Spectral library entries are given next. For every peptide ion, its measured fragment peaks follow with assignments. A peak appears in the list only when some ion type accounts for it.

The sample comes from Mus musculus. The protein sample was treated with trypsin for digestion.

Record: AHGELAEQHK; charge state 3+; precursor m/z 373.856
101.071	65	imm(Q)
102.055	273	imm(E)
110.072	691	imm(H)
129.102	999	y1-18
130.086	368	y1-17
147.113	400	y1
181.108	71	a2
209.104	265	b2
248.114	71	b3-18
266.124	120	b3
266.160	84	y2-18
284.172	166	y2
300.155	76	int GEL
306.658	80	y5^2
324.130	73	int HGE
350.177	66	y9^3
363.199	71	y6^2
395.161	356	b4
437.215	102	int HGEL
480.253	82	a5
508.252	214	b5
523.264	167	y4-18
541.272	178	y4
579.286	65	b6
612.312	149	y5
Estimated confidence: 0.99

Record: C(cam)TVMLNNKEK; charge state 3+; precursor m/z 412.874
102.055	229	imm(E)
104.053	145	imm(M)
129.102	999	y1-18
130.086	388	y1-17
133.043	241	a1
147.113	650	y1
234.090	176	a2
258.144	378	y2-18
262.086	101	b2
276.155	304	y2
343.143	187	b3-18
361.154	213	b3
438.736	169	y7^2
518.292	134	y4
615.309	111	y5-17
632.338	229	y5
745.421	281	y6
876.457	138	y7
Estimated confidence: 0.99

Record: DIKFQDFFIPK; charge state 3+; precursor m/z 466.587
101.072	22	imm(Q)
101.108	35	imm(K)
120.081	962	imm(F)
129.102	542	y1-18
130.086	56	y1-17
147.113	180	y1
201.123	722	a2
211.144	16	int IP
226.155	151	y2-18
227.139	17	y2-17
229.118	68	b2
233.165	58	int FI-28
235.107	38	int DF-28
244.165	999	y2
261.160	26	int FI
263.102	37	int DF
267.149	32	int FF-28
276.134	27	int FQ
276.171	30	int KF
295.145	38	int FF
339.200	17	b3-18
357.252	114	y3
391.159	61	int FQD
404.227	20	int KFQ
410.170	60	int DFF
486.272	38	b4-18
519.255	118	int KFQD
538.232	25	int FQDF
585.321	50	y9^2
632.340	33	b5
651.388	28	y5
730.340	26	b6-17
747.366	111	b6
766.411	34	y6
1041.537	27	y8
Estimated confidence: 0.99

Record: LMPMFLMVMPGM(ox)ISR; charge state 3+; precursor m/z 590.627
104.053	579	imm(M)
120.081	194	imm(F)
175.119	122	y1
217.137	440	a2
245.131	151	b2
306.678	113	y6-64^2
338.676	514	y6^2
375.234	43	y3
376.169	378	int PMF
392.199	64	int MFL
404.196	43	y7^2
458.272	49	y4-64
489.252	337	int PMFL
515.290	139	y5-64
522.273	60	y4
579.292	179	y5
592.299	70	a5
612.346	999	y6-64
620.292	402	b5
676.344	900	y6
719.362	253	int PMFLMV
733.373	163	b6
743.385	231	y7-64
807.384	133	y7
842.453	108	y8-64
906.460	85	y8
973.494	90	y9-64
1086.577	64	y10-64
Estimated confidence: 0.99